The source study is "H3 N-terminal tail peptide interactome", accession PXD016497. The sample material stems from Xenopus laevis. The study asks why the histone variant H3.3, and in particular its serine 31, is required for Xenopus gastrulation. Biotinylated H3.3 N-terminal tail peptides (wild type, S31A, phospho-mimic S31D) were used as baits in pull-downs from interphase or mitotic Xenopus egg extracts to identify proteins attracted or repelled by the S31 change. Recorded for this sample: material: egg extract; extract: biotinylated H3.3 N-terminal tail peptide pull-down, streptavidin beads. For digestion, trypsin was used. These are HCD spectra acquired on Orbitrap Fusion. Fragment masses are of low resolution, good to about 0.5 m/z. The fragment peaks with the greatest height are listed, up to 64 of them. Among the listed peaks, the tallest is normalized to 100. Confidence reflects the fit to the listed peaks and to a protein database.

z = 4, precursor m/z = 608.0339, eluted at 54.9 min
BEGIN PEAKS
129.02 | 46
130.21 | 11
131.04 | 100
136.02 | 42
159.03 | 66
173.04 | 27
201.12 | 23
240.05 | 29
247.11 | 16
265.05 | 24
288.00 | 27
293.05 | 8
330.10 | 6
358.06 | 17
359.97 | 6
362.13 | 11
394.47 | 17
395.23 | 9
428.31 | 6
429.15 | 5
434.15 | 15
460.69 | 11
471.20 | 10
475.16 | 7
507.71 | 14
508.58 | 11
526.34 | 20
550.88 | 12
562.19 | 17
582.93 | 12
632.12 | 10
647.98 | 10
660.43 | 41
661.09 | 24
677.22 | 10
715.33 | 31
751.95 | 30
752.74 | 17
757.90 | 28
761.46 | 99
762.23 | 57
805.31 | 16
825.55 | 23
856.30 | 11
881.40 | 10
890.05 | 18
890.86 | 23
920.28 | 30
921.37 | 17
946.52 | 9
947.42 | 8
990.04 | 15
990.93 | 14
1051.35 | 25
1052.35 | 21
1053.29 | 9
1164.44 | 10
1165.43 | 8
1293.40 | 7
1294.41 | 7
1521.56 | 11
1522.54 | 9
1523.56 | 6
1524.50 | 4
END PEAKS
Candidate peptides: {"SAEYSIEKPMEIMDQDKQMR": 0.99}
Molecular formula: C101H165N27O36S3
Calculated monoisotopic mass: 2428.1073 Da
Error: -0.3 ppm
Cleavages seen: 15 of 19
Order not fixed by the main ion series: S1-A2, P9-M10, Q18-R20
Assigned peaks:
BEGIN PEAKS
129.02 | 46 = unknown
130.21 | 11 = unknown
131.04 | 100 = a2
136.02 | 42 = immonium Y
159.03 | 66 = b2
173.04 | 27 = unknown
201.12 | 23 = unknown
240.05 | 29 = unknown
247.11 | 16 = unknown
265.05 | 24 = unknown
288.00 | 27 = b3
293.05 | 8 = unknown
330.10 | 6 = y5-H2O²⁺
358.06 | 17 = unknown
359.97 | 6 = unknown
362.13 | 11 = unknown
394.47 | 17 = unknown
395.23 | 9 = unknown
428.31 | 6 = unknown
429.15 | 5 = unknown
434.15 | 15 = y3
460.69 | 11 = y7²⁺
471.20 | 10 = unknown
475.16 | 7 = unknown
507.71 | 14 = unknown
508.58 | 11 = unknown
526.34 | 20 = y8²⁺
550.88 | 12 = y13³⁺
562.19 | 17 = y4
582.93 | 12 = y9²⁺
632.12 | 10 = unknown
647.98 | 10 = unknown
660.43 | 41 = y16³⁺
661.09 | 24 = unknown
677.22 | 10 = y5
715.33 | 31 = unknown
751.95 | 30 = unknown
752.74 | 17 = unknown
757.90 | 28 = y18³⁺
761.46 | 99 = y12²⁺
762.23 | 57 = unknown
805.31 | 16 = y6
825.55 | 23 = y13²⁺
856.30 | 11 = unknown
881.40 | 10 = unknown
890.05 | 18 = y14²⁺
890.86 | 23 = unknown
920.28 | 30 = y7
921.37 | 17 = y7 13C
946.52 | 9 = y15²⁺
947.42 | 8 = unknown
990.04 | 15 = y16²⁺
990.93 | 14 = unknown
1051.35 | 25 = y8
1052.35 | 21 = unknown
1053.29 | 9 = unknown
1164.44 | 10 = y9
1165.43 | 8 = y9 13C
1293.40 | 7 = y10
1294.41 | 7 = y10 13C
1521.56 | 11 = y12
1522.54 | 9 = y12 13C
1523.56 | 6 = unknown
1524.50 | 4 = unknown
END PEAKS